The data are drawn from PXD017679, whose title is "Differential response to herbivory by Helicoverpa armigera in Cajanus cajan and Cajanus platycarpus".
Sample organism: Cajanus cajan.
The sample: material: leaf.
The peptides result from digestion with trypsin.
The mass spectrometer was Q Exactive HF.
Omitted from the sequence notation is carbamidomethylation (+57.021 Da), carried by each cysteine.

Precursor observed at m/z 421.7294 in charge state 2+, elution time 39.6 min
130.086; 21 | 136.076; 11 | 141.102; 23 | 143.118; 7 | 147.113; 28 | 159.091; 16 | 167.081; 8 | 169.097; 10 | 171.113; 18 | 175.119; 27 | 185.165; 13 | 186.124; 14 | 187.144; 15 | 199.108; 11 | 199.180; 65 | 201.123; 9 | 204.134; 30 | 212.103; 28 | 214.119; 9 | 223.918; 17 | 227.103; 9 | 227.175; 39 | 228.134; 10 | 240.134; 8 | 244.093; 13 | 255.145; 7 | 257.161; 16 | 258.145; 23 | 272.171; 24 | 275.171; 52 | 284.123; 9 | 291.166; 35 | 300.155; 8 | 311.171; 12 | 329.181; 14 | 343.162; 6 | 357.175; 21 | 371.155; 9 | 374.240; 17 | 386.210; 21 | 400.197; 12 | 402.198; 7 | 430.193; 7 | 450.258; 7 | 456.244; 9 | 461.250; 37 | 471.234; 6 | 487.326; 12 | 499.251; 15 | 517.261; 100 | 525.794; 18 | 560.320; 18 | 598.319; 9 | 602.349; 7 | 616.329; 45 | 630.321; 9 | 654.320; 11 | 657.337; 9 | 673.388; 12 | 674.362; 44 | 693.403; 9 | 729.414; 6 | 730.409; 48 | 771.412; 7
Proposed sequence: APNVWAGK (high, 99%)
Modified residues: none | Chemical formula: C39H59N11O10 | Monoisotopic mass: 841.4446 Da | Mass error: -0.5 ppm | Share of listed intensity explained: 34% | Bond coverage: 7 of 7 | Protein match: NAD(P)H dehydrogenase (quinone) (KK1_015216, A0A151SY91) | Position in protein: 110-117 | Precursor neutral mass: 841.444 Da | Order taken from the database: none
Fragment matches: {"147.113": "y1", "204.134": "y2", "275.171": "y3", "461.250": "y4", "560.320": "y5", "674.362": "y6", "771.412": "y7", "386.210": "y7²⁺", "169.097": "b2", "130.086": "y1-NH3", "186.124": "y2-H2O", "257.161": "y3-H2O", "258.145": "y3-NH3", "657.337": "y6-NH3", "141.102": "a2", "255.145": "a3", "311.171": "PNV internal", "400.197": "NVW internal", "471.234": "NVWA internal", "159.091": "Imm-W"}